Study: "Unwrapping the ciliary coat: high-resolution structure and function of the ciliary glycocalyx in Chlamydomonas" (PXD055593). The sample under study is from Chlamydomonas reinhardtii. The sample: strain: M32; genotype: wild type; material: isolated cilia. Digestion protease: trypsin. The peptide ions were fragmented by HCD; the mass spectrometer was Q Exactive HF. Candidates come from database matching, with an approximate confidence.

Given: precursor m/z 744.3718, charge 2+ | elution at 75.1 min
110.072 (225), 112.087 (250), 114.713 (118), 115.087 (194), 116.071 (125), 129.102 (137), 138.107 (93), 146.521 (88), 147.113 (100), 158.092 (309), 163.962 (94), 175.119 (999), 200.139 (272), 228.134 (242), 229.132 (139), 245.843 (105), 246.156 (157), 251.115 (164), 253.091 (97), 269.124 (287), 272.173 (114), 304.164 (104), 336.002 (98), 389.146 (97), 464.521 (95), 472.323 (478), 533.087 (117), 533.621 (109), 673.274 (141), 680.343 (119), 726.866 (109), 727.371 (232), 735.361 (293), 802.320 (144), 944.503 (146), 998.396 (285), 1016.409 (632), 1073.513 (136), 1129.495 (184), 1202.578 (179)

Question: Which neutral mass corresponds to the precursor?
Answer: 1486.729 Da, i.e. (m/z − 1.00728) × 2.

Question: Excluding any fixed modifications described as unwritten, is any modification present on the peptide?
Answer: The answer is no.

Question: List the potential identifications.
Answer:
* EREEEEVDLIAR, probability 99%

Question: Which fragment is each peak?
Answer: 175.119 = y1; 246.156 = y2; 472.323 = y4; 944.503 = y8; 1202.578 = y10; 673.274 = b5; 802.320 = b6; 1016.409 = b8; 1129.495 = b9; 158.092 = y1-NH3; 229.132 = y2-NH3; 269.124 = b2-NH3; 998.396 = b8-H2O; 735.361 = precursor-H2O^2; 112.087 = immonium R-NH3

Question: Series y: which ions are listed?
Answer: y1, y2, y4, y8 and y10.